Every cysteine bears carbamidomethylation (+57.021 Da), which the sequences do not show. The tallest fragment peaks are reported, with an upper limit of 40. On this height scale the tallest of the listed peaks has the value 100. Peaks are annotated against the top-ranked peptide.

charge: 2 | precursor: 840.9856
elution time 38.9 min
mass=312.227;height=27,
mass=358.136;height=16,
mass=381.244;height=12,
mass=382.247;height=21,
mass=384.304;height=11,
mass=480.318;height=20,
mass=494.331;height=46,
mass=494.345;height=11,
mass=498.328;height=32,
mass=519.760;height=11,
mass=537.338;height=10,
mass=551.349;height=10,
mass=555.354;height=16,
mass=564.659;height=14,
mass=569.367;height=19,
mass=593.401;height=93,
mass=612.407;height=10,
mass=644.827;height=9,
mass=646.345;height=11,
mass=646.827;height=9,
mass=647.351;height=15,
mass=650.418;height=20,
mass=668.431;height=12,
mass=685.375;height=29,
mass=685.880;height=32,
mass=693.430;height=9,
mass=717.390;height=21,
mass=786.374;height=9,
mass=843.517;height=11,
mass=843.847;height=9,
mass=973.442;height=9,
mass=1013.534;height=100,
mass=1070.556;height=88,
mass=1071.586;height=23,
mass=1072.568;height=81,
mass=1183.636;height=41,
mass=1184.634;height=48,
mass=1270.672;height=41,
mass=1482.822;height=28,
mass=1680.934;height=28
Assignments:
- y5, 646.345
- y6, 717.390
- y9, 1013.534
- y10, 1070.556
- y11, 1183.636
- y12, 1270.672
- y13++, 685.375
- y14, 1482.822
- b3, 312.227
- b5, 498.328
- b7, 668.431
- b5-H2O, 480.318
- b6-H2O, 593.401
- b7-H2O, 650.418
- y13++ isotope, 685.880
- y11 isotope, 1184.634
Suggested sequence: VVIVSIGPAQAQETIR [99%]
Formula: C74H129N21O23 | Intensity explained: 61% | Specificity: one end was not made by the enzyme | Order not fixed by the main ion series: P8-Q10, Q12-R16

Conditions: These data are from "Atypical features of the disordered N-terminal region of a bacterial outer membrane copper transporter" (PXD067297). Material from Caulobacter vibrioides NA1000 was analysed. The sample: strain: NA1000; medium: PYE. The protease here was trypsin. Instrument of acquisition: timsTOF Pro.